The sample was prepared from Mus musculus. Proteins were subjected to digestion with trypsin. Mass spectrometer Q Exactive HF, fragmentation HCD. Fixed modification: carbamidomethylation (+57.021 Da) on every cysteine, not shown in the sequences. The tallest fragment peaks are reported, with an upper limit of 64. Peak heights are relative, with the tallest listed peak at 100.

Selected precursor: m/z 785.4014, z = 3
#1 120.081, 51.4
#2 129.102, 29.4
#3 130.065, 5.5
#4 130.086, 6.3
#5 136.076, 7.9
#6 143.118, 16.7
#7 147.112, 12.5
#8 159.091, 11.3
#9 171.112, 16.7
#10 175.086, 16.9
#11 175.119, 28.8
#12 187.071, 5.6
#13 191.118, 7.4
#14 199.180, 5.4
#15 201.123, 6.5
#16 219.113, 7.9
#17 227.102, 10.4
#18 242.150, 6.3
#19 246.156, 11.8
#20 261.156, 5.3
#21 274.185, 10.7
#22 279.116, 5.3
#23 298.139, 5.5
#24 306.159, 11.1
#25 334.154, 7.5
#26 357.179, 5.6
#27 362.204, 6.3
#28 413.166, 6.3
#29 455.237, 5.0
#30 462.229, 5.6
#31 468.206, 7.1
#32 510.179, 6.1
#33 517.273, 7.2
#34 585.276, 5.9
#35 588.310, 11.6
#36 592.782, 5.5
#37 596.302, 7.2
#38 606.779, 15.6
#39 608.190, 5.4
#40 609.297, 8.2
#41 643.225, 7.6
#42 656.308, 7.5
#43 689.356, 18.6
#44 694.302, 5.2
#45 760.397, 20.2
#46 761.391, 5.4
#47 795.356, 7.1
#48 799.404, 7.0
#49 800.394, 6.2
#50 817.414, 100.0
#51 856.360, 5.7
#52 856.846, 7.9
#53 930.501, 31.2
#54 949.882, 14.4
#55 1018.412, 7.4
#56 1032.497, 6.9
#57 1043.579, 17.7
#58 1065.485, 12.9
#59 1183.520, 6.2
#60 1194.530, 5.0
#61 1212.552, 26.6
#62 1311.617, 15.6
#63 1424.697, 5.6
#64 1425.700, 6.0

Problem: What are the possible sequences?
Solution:
1) KPSGPEPEADGFVLLGATANEVR | 99%

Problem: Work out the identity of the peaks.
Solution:
* 175.119 = y1
* 274.185 = y2
* 517.273 = y4
* 588.310 = y5
* 689.356 = y6
* 760.397 = y7
* 817.414 = y8
* 930.501 = y9
* 1043.579 = y10
* 596.302 = b6
* 1065.485 = b11
* 1212.552 = b12
* 606.779 = b12++
* 1311.617 = b13
* 656.308 = b13++
* 1424.697 = b14
* 799.404 = y8-H2O
* 800.394 = y8-NH3
* 1194.530 = b12-H2O
* 1032.497 = b21-NH3++
* 143.118 = int. LG-CO
* 171.112 = int. LG
* 187.071 = int. AD
* 227.102 = int. PE
* 242.150 = int. LGA
* 298.139 = int. PEA
* 413.166 = int. PEAD
* 468.206 = int. PSGPE
* 120.081 = imm(F)
* 1425.700 = b14 isotope